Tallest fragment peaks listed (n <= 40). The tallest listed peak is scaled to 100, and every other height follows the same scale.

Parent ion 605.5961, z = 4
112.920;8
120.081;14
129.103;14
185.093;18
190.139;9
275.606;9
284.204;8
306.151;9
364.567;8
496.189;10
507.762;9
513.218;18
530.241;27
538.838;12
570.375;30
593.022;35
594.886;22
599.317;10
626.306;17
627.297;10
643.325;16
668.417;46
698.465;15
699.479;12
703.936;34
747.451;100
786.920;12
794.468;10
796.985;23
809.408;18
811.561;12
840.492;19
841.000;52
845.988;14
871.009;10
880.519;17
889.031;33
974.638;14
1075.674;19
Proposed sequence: LNNGMLPSVSAFLTYLKGLRPK - firm
Molecular formula: C111H183N29O29S
Calculated monoisotopic mass: 2418.3457 Da
Precursor mass error: +4.0 ppm
Source protein: Flavorubredoxin (SAMN02745219_01640, A0A1M6G5M6)
Residues: 308-329
Observed mass: 2418.355 Da
Specificity: one end was not made by the enzyme
Order not shown by the fragments: L1-M5, G18-K22
Fragment matches:
mz,ion
570.38,y5
698.47,y6 +K
811.56,y7 +L
974.64,y8 +Y
1075.67,y9 +T
594.89,y10²⁺ +L
668.42,y11²⁺ +F
703.94,y12²⁺ +A
747.45,y13²⁺ +S
796.99,y14²⁺ +V
840.49,y15²⁺ +S
889.03,y16²⁺ +P
593.02,y16³⁺
530.24,b5
643.33,b6 +L
129.10,y1-H2O
880.52,y16-NH3²⁺
513.22,b5-NH3
626.31,b6-NH3
809.41,b8-H2O
185.09,internal-PS
120.08,immonium F

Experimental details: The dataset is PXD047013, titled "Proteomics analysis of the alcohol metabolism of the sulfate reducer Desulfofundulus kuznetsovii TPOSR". Taxonomy: Desulfofundulus sp. TPOSR. Sample details: strain: TPOSR (DSM 110707); genome: GCF_011393055.1; material: cells; treatment: lactate (20 mM) as electron donor; time: mid-exponential phase. Proteolytic enzyme: trypsin. Spectra were acquired by HCD fragmentation; the instrument was Orbitrap Exploris 480.